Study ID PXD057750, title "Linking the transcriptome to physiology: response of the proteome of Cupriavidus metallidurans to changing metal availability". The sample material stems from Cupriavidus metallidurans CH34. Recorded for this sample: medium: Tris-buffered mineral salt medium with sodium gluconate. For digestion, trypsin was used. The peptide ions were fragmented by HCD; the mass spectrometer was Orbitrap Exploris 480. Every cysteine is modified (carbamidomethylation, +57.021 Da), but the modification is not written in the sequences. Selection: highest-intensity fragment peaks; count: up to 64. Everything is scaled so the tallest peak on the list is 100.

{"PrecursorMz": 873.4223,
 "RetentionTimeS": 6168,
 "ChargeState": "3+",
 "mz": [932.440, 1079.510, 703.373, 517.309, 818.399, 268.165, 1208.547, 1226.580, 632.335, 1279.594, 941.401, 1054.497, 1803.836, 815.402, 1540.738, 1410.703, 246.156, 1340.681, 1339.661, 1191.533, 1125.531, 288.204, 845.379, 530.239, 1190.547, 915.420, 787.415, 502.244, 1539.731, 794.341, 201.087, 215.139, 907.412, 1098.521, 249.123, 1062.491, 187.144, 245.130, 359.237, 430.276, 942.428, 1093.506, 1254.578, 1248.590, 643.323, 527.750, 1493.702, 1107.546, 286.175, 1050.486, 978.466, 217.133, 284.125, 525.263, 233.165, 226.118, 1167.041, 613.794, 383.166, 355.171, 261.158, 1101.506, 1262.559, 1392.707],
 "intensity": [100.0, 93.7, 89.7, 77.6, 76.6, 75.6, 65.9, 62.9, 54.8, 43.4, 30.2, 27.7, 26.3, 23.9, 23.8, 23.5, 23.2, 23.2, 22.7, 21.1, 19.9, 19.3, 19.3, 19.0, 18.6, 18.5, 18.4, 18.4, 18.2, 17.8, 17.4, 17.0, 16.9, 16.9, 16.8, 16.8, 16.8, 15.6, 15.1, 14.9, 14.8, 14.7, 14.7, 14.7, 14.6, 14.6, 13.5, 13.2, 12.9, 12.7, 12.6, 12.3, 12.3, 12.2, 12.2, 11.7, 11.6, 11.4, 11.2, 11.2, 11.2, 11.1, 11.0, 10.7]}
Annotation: 246.156 is y2+ +AR, 359.237 is y3+ +L, 430.276 is y4+ +A, 517.309 is y5+ +S, 632.335 is y6+ +D, 703.373 is y7+ +A, 818.399 is y8+ +D, 932.440 is y9+ +N, 1079.510 is y10+ +F, 1208.547 is y11+ +E, 1279.594 is y12+ +A, 1803.836 is y17+, 1093.506 is y21++, 1167.041 is y22++ +F, 286.175 is b3+ +ATI, 815.402 is b8+, 1098.521 is b11+ +PAD, 1226.580 is b12+ +Q, 613.794 is b12++, 1339.661 is b13+ +L, 1410.703 is b14+ +A, 1539.731 is b15+ +E, 915.420 is y9-NH3+, 1062.491 is y10-NH3+, 1190.547 is y11-H2O+, 1191.533 is y11-NH3+, 1262.559 is y12-NH3+, 845.379 is y16-NH3++, 268.165 is b3-H2O+, 187.144 is internal-TI-CO, 201.087 is internal-AE, 215.139 is internal-TI, 233.165 is internal-IF-CO, 261.158 is internal-IF, 284.125 is internal-PAD, 383.166 is internal-SSAH, 525.263 is internal-PADQL, 1540.738 is b15+ isotope
Peptide matches:
#1 ATIFSSAHPADQLAEFNDADSALAR (prob. 99%)
Modified residues: none; Formula: C113H172N32O40; Error: +1.6 ppm; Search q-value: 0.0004; Source protein: AMP nucleosidase (amn, Q1LAT2); Protein positions: 7-31; Taxon: Cupriavidus metallidurans; Termini: one end was not made by the enzyme